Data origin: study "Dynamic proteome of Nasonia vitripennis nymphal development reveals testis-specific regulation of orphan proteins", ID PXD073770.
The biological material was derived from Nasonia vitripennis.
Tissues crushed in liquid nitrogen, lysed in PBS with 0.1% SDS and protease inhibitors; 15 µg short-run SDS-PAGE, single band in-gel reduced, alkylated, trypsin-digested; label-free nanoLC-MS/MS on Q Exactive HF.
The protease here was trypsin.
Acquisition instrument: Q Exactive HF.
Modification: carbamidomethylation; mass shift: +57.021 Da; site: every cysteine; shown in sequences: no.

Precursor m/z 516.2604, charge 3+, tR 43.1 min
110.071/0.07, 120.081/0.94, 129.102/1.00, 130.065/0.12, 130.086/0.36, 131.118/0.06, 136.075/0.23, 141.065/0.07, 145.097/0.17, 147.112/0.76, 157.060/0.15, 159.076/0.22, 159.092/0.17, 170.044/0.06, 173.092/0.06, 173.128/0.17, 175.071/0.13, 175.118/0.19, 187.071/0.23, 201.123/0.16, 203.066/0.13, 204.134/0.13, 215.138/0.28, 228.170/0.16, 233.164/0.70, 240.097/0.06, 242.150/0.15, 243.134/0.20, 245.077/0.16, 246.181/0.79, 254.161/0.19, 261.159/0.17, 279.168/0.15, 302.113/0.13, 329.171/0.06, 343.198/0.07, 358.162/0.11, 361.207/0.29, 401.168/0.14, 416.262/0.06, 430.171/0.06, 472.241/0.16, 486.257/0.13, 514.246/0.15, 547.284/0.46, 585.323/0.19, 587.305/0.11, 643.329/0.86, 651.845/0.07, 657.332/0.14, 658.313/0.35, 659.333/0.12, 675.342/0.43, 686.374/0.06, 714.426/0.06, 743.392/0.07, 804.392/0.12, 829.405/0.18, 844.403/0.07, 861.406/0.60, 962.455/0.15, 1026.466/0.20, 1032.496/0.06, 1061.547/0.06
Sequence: VKDELTGEQWDVK
Estimated confidence: 0.90
Formula: C68H107N17O24
Mass error: -5.2 ppm
Intensity explained: 47%
Bond coverage: 11 of 12
Protein: Glycerol-3-phosphate dehydrogenase (100113822, A0A7M7QC69)
Protein's organism: Nasonia vitripennis
Residues the ladder does not order: V1-K2
Marked peaks:
- 147.112: y1+
- 246.181: y2+
- 361.207: y3+
- 547.284: y4+
- 675.342: y5+
- 804.392: y6+
- 861.406: y7+
- 962.455: y8+
- 228.170: b2+
- 343.198: b3+
- 472.241: b4+
- 585.323: b5+
- 686.374: b6+
- 743.392: b7+
- 129.102: y1-H2O+
- 130.086: y1-NH3+
- 657.332: y5-H2O+
- 658.313: y5-NH3+
- 329.171: y5-H2O++
- 358.162: int DEL
- 430.171: int QWD
- 486.257: int KDEL
- 159.092: imm(W)